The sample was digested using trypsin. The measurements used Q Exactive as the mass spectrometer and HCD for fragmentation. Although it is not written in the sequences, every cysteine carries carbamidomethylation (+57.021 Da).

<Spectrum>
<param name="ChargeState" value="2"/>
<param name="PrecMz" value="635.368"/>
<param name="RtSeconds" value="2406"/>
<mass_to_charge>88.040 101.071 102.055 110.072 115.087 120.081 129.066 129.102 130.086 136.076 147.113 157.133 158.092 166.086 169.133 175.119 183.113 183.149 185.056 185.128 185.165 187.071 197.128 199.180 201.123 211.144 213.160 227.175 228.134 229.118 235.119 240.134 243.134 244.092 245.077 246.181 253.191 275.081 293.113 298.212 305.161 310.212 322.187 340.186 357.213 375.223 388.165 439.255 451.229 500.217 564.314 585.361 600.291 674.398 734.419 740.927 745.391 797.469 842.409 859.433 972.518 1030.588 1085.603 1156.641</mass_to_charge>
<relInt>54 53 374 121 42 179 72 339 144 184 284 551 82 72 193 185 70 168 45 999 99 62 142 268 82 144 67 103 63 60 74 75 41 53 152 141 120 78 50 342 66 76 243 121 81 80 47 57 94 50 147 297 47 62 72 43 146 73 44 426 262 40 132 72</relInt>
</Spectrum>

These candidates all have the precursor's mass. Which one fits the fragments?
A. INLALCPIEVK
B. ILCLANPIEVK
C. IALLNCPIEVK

Result: C, IALLNCPIEVK. How many b and y ions match? 7 for A, 6 for B and 11 for C.

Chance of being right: 0.99
Ion assignments:
  102.055 imm E
  129.102 y(1)-18
  130.086 y(1)-17
  147.113 y(1)
  157.133 a(2)
  183.149 int(PI-28)
  185.128 b(2)
  199.180 int(LL-28)
  201.123 int(EV-28)
  211.144 int(PI)
  227.175 int(LL)
  228.134 int(LN)
  229.118 int(EV)
  243.134 int(IE)
  246.181 y(2)
  275.081 int(NC)
  298.212 b(3)
  340.186 int(PIE)
  357.213 y(3)-18
  375.223 y(3)
  388.165 int(LNC)
  439.255 int(PIEV)
  500.217 int(CPIE)
  585.361 y(5)
  745.391 y(6)
  842.409 y(7)-17
  859.433 y(7)
  972.518 y(8)
  1085.603 y(9)
  1156.641 y(10)